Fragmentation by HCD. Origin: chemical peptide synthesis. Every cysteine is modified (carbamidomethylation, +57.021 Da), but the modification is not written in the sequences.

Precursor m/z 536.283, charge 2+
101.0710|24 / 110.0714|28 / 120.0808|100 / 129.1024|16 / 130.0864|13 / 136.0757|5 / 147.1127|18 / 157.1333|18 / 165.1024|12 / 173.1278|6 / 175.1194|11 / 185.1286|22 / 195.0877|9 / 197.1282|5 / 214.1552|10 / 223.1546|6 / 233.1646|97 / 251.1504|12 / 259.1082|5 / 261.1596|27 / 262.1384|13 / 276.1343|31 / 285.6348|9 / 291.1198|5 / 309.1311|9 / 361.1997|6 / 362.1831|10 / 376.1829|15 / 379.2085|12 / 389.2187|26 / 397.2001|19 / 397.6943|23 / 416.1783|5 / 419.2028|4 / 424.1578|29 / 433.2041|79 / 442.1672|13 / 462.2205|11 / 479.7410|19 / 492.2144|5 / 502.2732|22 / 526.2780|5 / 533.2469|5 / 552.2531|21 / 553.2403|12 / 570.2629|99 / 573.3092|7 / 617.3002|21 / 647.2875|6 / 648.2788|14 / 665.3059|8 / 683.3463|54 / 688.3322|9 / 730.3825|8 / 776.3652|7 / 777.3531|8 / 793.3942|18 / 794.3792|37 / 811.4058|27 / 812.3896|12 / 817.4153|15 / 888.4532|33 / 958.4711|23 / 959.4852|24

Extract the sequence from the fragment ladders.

Converting the precursor at m/z 536.283 (2+) to neutral mass gives 1070.551 Da.

y series from the C-terminal end, starting value H2O + H+ (19.018):
y1 147.1127: +128.0949 = K
y2 262.1384: +115.0257 = D
y3 376.1829: +114.0445 = N
y4 433.2041: +57.0212 = G
y5 570.2629: +137.0588 = H
y6 683.3463: +113.0834 = L/I
y7 811.4058: +128.0595 = Q
y8 958.4711: +147.0653 = F
Last y ion to whole peptide (MH+): 113.09 = L/I

Starting from a proton (1.007), the b series reads from the N-terminus:
b2 261.1596: +260.1523 = perhaps F + L/I (order unknown)
b3 389.2187: +128.0591 = Q

LFQIHGNDK matches; calculated mass 1070.551 Da. Caveat: nothing in these steps tells L from I.

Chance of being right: 99%
Peak labels:
mz,ion
147.1127,y1
262.1384,y2
376.1829,y3
433.2041,y4
570.2629,y5
285.6348,y5²⁺
683.3463,y6
811.4058,y7
958.4711,y8
479.7410,y8²⁺
261.1596,b2
389.2187,b3
129.1024,y1-H2O
130.0864,y1-NH3
416.1783,y4-NH3
552.2531,y5-H2O
553.2403,y5-NH3
794.3792,y7-NH3
397.6943,y7-NH3²⁺
793.3942,b7-NH3
397.2001,b7-NH3²⁺
233.1646,a2
195.0877,int. HG
223.1546,int. IH-CO
251.1504,int. IH
276.1343,int. FQ
309.1311,int. HGN
379.2085,int. QIH
424.1578,int. HGND
526.2780,int. FQIH
101.0710,Q immonium
110.0714,H immonium
120.0808,F immonium